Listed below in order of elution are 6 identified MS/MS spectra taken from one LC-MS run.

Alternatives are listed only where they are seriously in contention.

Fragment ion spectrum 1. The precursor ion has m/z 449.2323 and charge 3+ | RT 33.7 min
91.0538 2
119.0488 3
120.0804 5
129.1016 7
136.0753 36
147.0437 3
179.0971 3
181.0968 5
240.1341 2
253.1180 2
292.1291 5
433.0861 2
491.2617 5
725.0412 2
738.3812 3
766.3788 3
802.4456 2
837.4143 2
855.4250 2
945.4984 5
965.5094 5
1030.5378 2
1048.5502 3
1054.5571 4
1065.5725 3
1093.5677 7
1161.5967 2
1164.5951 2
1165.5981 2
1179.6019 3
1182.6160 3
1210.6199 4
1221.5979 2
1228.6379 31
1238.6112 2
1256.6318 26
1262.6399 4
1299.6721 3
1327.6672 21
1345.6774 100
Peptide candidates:
* YQKAPTKEFYA | 99%
Modifications: none; Chemical formula: C64H92N14O18; Precursor error: +2.7 ppm; From protein: Syndecan-2 (SDC2, P34741)
Interpreted peaks:
91.0538 2 none
119.0488 3 none
120.0804 5 imm F
129.1016 7 none
136.0753 36 imm Y
147.0437 3 none
179.0971 3 none
181.0968 5 none
240.1341 2 none
253.1180 2 y(2)
292.1291 5 b(2)
433.0861 2 none
491.2617 5 b(4)
725.0412 2 none
738.3812 3 none
766.3788 3 int. PTKEFY
802.4456 2 none
837.4143 2 y(7)-H2O
855.4250 2 y(7)
945.4984 5 none
965.5094 5 none
1030.5378 2 none
1048.5502 3 none
1054.5571 4 y(9)
1065.5725 3 a(9)
1093.5677 7 b(9)
1161.5967 2 none
1164.5951 2 y(10)-H2O
1165.5981 2 y(10)-NH3
1179.6019 3 none
1182.6160 3 y(10)
1210.6199 4 none
1221.5979 2 none
1228.6379 31 a(10)
1238.6112 2 b(10)-H2O
1256.6318 26 b(10)
1262.6399 4 none
1299.6721 3 none
1327.6672 21 none
1345.6774 100 prec

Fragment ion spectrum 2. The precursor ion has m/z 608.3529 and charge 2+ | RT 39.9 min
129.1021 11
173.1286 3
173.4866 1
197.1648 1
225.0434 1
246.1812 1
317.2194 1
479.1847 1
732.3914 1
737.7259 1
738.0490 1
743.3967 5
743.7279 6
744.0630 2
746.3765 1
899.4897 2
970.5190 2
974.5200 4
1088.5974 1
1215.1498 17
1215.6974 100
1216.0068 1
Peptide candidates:
* KILEGSGVDAKV | 90%
Modifications: none; Chemical formula: C53H94N14O18; Precursor error: +3.4 ppm; From protein: TRPM8 channel-associated factor 1 (TCAF1, Q9Y4C2)
Interpreted peaks:
129.1021 11 none
173.1286 3 none
173.4866 1 none
197.1648 1 none
225.0434 1 none
246.1812 1 y(2)
317.2194 1 y(3)
479.1847 1 none
732.3914 1 y(8)
737.7259 1 none
738.0490 1 none
743.3967 5 none
743.7279 6 none
744.0630 2 none
746.3765 1 none
899.4897 2 b(9)
970.5190 2 b(10)
974.5200 4 y(10)
1088.5974 1 none
1215.1498 17 none
1215.6974 100 prec
1216.0068 1 none

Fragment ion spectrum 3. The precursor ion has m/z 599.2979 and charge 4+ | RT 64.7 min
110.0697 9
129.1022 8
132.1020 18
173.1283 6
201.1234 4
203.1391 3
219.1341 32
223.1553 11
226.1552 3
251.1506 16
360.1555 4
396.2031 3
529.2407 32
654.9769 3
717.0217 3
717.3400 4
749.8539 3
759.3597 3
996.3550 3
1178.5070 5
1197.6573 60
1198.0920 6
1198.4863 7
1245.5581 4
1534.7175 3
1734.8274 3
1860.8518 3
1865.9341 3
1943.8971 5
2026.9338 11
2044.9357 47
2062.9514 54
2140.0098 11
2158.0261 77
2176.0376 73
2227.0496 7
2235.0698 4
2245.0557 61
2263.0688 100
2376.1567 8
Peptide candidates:
* HLYDPKM(+15.99)QTDKPFDQTTISL | 90%
Modifications: oxidation on M7; Chemical formula: C106H164N26O35S; Precursor error: +2.2 ppm; From protein: Calponin-3 (CNN3, Q15417)
Interpreted peaks:
110.0697 9 imm H
129.1022 8 none
132.1020 18 y(1)
173.1283 6 none
201.1234 4 y(2)-H2O
203.1391 3 none
219.1341 32 y(2)
223.1553 11 a(2)
226.1552 3 int. PK
251.1506 16 b(2)
360.1555 4 int. PFD
396.2031 3 b(3)-H2O
529.2407 32 b(4)
654.9769 3 none
717.0217 3 none
717.3400 4 none
749.8539 3 none
759.3597 3 none
996.3550 3 none
1178.5070 5 none
1197.6573 60 none
1198.0920 6 none
1198.4863 7 none
1245.5581 4 b(10)
1534.7175 3 none
1734.8274 3 none
1860.8518 3 b(15)
1865.9341 3 y(16)
1943.8971 5 b(16)-H2O
2026.9338 11 none
2044.9357 47 b(17)-H2O
2062.9514 54 b(17)
2140.0098 11 none
2158.0261 77 b(18)-H2O
2176.0376 73 b(18)
2227.0496 7 none
2235.0698 4 a(19)
2245.0557 61 b(19)-H2O
2263.0688 100 b(19)
2376.1567 8 none

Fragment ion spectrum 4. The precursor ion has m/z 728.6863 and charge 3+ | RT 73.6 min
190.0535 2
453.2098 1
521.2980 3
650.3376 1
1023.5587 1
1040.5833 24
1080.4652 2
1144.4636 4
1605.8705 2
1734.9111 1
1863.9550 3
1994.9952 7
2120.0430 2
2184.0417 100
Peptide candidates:
* (+42.01)-M(+15.99)MEELHSLDPRRQELLE | 85%
Modifications: acetylation on the N-terminus and oxidation on M1; Chemical formula: C91H150N26O32S2; Precursor error: +0.9 ppm; From protein: Serine/threonine-protein kinase tousled-like 2 (TLK2, Q86UE8)
Interpreted peaks:
190.0535 2 b(1)
453.2098 1 int. HSLD
521.2980 3 none
650.3376 1 none
1023.5587 1 y(8)-NH3
1040.5833 24 y(8)
1080.4652 2 b(9)-CH4SO
1144.4636 4 b(9)
1605.8705 2 y(13)
1734.9111 1 y(14)
1863.9550 3 y(15)
1994.9952 7 y(16)
2120.0430 2 none
2184.0417 100 prec

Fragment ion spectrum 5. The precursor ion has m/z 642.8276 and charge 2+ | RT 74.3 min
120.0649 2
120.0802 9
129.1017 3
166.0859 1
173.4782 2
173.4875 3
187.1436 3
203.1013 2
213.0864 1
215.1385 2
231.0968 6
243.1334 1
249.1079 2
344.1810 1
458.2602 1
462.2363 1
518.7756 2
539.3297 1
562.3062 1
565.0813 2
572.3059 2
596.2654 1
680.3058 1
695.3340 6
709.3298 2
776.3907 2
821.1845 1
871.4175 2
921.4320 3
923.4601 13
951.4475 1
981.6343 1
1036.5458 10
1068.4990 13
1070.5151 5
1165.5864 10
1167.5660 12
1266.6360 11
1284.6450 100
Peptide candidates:
* TLKDNFGFIET | 99%
Modifications: none; Chemical formula: C59H89N13O19; Precursor error: +0.7 ppm; From protein: Cold shock domain-containing protein E1 (CSDE1, O75534)
Interpreted peaks:
120.0649 2 y(1)
120.0802 9 imm F
129.1017 3 none
166.0859 1 none
173.4782 2 none
173.4875 3 none
187.1436 3 a(2)
203.1013 2 none
213.0864 1 none
215.1385 2 b(2)
231.0968 6 y(2)-H2O
243.1334 1 none
249.1079 2 y(2)
344.1810 1 y(3)-H2O
458.2602 1 b(4)
462.2363 1 b(8)++
518.7756 2 b(9)++
539.3297 1 none
562.3062 1 none
565.0813 2 none
572.3059 2 b(5)
596.2654 1 none
680.3058 1 none
695.3340 6 y(6)-H2O
709.3298 2 none
776.3907 2 b(7)
821.1845 1 none
871.4175 2 none
921.4320 3 none
923.4601 13 b(8)
951.4475 1 none
981.6343 1 none
1036.5458 10 b(9)
1068.4990 13 none
1070.5151 5 y(9)
1165.5864 10 b(10)
1167.5660 12 none
1266.6360 11 none
1284.6450 100 prec
Probable second peptide in the scan: LTHDEVPEFVV [z=2] - b(5) 596.2654, b(8) 921.4320, b(9) 1068.4990, b(10) 1167.5660

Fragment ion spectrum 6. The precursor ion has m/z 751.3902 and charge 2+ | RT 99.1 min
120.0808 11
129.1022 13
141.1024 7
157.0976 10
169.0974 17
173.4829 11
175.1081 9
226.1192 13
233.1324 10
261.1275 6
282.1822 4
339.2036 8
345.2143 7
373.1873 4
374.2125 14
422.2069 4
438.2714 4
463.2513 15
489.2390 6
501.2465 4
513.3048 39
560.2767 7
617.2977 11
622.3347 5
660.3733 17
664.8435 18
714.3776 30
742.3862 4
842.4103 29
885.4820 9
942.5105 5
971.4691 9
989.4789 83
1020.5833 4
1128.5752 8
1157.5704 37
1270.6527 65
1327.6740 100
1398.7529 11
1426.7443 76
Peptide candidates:
* M(+15.99)LLDAGPQFPAIGVG | 99%
Modifications: oxidation on M1; Chemical formula: C68H108N16O20S; Precursor error: +0.8 ppm; From protein: Zinc finger protein ZIC 2 (ZIC2, O95409)
Interpreted peaks:
120.0808 11 imm F
129.1022 13 none
141.1024 7 int. PA-CO
157.0976 10 y(2)-H2O
169.0974 17 int. PA
173.4829 11 none
175.1081 9 y(2)
226.1192 13 int. PQ
233.1324 10 a(2)
261.1275 6 b(2)
282.1822 4 int. PAI
339.2036 8 int. PAIG
345.2143 7 y(4)
373.1873 4 int. PQF
374.2125 14 b(3)
422.2069 4 none
438.2714 4 int. PAIGV
463.2513 15 none
489.2390 6 b(4)
501.2465 4 none
513.3048 39 y(6)
560.2767 7 b(5)
617.2977 11 b(6)
622.3347 5 none
660.3733 17 y(7)
664.8435 18 none
714.3776 30 none
742.3862 4 prec-H2O++
842.4103 29 b(8)
885.4820 9 y(9)
942.5105 5 y(10)
971.4691 9 b(9)-H2O
989.4789 83 b(9)
1020.5833 4 none
1128.5752 8 y(12)
1157.5704 37 b(11)
1270.6527 65 b(12)
1327.6740 100 b(13)
1398.7529 11 a(14)
1426.7443 76 b(14)

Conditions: The biological source of the sample is Homo sapiens. The sample: run type: fraction series; strain: SK-N-MC expressing HLA-A*02:01; material: cells; health: Ewing sarcoma; treatment: untreated; extract: HLA class I peptides (bb7.2 immunoprecipitation); fraction: 5. These peptides were analyzed without prior protease digestion. Note that the instrument was Orbitrap Fusion.